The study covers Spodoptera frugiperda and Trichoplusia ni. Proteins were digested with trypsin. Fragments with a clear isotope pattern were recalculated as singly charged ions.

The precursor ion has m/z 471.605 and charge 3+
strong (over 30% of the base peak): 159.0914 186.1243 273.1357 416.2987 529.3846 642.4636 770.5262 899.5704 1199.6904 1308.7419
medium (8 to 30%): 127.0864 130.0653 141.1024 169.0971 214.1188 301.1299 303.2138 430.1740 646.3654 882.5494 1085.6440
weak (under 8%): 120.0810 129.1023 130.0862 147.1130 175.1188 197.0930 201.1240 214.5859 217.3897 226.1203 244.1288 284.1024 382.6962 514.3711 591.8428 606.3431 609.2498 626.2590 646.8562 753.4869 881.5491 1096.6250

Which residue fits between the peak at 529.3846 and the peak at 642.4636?
The match is leucine or isoleucine (L/I): gap 113.0790, residue mass 113.0841.

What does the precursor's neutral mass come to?
It is 1411.793 Da, since (m/z − 1.00728) × 3 gives that value.

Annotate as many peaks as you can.
ion	m/z
y1-H2O	129.10
y1-NH3	130.09
y1	147.11
W immonium	159.09
a2	186.12
b2-NH3	197.09
b2	214.12
internal NW-CO	273.14
internal NW	301.13
y2	303.21
y3	416.30
internal NWE	430.17
y4	529.38
b5-NH3	626.26
y5	642.46
y6	770.53
y7-H2O	881.55
y7-NH3	882.55
y7	899.57
y8	1085.64
y9	1199.69

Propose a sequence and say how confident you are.
NVNWEQLLLRK
Chance of being right: 99%
Could also be: none